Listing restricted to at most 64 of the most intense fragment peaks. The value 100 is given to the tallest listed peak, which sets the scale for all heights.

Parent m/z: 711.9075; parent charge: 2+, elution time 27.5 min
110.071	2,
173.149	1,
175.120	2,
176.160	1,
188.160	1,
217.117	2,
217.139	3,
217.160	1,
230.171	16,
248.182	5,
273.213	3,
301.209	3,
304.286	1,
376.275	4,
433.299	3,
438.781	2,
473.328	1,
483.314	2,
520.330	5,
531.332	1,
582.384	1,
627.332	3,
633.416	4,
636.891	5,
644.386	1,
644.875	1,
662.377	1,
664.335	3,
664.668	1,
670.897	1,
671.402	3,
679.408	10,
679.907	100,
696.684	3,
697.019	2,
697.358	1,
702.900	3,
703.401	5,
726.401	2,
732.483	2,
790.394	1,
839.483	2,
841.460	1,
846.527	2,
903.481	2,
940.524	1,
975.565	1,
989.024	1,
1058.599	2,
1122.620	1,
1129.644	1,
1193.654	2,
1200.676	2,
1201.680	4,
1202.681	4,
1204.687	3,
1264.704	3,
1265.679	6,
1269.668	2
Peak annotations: 230.171 tag ion | 273.213 a1 | 301.209 b1 | 376.275 y1 | 433.299 y2 | 520.330 y3 | 627.332 b4-CH4SO | 633.416 y4 | 679.907 parent-CH4SO^2+ | 702.900 parent-H2O^2+ | 703.401 parent-NH3^2+ | 726.401 b5-CH4SO | 732.483 y5 | 790.394 b5 | 839.483 b6-CH4SO | 846.527 y6 | 903.481 b6 | 975.565 y7 | 1122.620 y8
Peptide: (tmt)-AM(ox)ENVLSGK(tmt) (confidence 99%)
Modifications: a TMT 6/10/11-plex tag on the N-terminus, oxidation on M2 and a TMT 6/10/11-plex tag on K9; Formula: C55[13C]8H109N13[15N]2O19S; Theoretical neutral mass: 1421.7954 Da; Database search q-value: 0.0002; From protein: NADH dehydrogenase [ubiquinone] 1 alpha subcomplex subunit 2 (Ndufa2, D3ZS58); Protein's organism: Rattus norvegicus; Precursor neutral mass: 1421.800 Da; Residues whose order the peaks leave open: none

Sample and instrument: The biological material was derived from Rattus norvegicus. Conditions of this sample: material: adenohypophysis; multiplexed conditions: negative control and GnRH (gonadorelin) treated. Protease for the digest: trypsin. Recorded with HCD fragmentation (instrument: Q Exactive HF).